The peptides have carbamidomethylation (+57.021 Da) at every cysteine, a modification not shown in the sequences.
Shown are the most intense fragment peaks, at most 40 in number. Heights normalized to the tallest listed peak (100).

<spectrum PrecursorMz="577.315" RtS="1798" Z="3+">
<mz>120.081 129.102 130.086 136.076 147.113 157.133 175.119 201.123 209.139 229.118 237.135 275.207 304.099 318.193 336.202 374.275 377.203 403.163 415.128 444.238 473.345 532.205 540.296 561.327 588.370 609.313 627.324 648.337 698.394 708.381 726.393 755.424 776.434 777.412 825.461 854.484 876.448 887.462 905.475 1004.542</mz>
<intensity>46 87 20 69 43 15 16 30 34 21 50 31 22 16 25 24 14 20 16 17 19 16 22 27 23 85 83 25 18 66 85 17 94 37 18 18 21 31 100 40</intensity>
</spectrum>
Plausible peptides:
- HVVFGSVVEGMDVVKK | 99%
Share of listed intensity explained: 79%; Protein match: Peptidyl-prolyl cis-trans isomerase (PMEA_00013129, A0AAU9WX98); Observed mass: 1728.923 Da; Order not shown by the fragments: H1-V2, F4-G5, G10-M11
Labelled peaks: F immonium = 120.081, y1-H2O = 129.102, y1-NH3 = 130.086, y1 = 147.113, VE-CO internal = 201.123, a2 = 209.139, VE internal = 229.118, b2 = 237.135, y2 = 275.207, b3-H2O = 318.193, b3 = 336.202, y3 = 374.275, GMDV internal = 403.163, y8-H2O^2 = 444.238, y4 = 473.345, b5 = 540.296, y5 = 588.370, b6-H2O = 609.313, b6 = 627.324, a7 = 698.394, b7-H2O = 708.381, b7 = 726.393, y7 = 776.434, b8 = 825.461, y8-H2O = 887.462, y8 = 905.475, y9 = 1004.542

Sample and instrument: Species sampled: Pocillopora acuta. Recorded for this sample: material: whole larvae (pool of 10); time: stage 4 settler. Proteins were cut into peptides with trypsin. Fragmentation was carried out by HCD, with Q Exactive HF as the instrument.